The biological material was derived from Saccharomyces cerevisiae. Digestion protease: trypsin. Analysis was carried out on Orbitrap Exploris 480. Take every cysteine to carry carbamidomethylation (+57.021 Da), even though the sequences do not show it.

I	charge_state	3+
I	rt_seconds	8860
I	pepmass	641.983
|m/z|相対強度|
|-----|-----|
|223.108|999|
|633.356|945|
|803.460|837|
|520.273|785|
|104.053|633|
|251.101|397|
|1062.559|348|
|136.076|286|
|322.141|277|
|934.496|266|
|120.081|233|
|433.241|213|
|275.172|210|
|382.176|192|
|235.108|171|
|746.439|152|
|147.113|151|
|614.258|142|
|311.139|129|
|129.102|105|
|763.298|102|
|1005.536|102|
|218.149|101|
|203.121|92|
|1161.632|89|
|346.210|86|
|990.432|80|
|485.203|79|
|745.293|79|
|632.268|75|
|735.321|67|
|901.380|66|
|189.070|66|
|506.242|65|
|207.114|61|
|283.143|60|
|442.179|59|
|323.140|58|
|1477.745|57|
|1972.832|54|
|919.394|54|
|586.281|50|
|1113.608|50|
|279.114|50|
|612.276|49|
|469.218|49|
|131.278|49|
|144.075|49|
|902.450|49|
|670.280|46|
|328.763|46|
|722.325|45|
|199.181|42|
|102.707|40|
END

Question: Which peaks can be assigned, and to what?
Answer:
y1	147.113
y2	218.149
y3	275.172
y4	346.210
y5	433.241
y6	520.273
y7	633.356
y8	746.439
y9	803.460
y10	934.496
y11	1005.536
y12	1062.559
y13	1161.632
b2	251.101
b3	322.141
b4	485.203
b5	632.268
b6	763.298
b8	919.394
b9	990.432
y1-H2O	129.102
b5-H2O	614.258
b6-H2O	745.293
b8-H2O	901.380
a2	223.108
int. MG	189.070
int. YA-CO	207.114
int. YA	235.108
int. FM	279.114
int. YF-CO	283.143
int. YF	311.139
int. AYF	382.176
int. YFM	442.179
Imm-M	104.053
Imm-F	120.081
Imm-Y	136.076

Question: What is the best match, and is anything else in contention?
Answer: SYAYFMVGAMGLLSSAGAK
Match confidence: 99%

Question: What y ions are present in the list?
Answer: y1, y2, y3, y4, y5, y6, y7, y8, y9, y10, y11, y12 and y13.

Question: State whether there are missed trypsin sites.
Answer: No missed cleavages.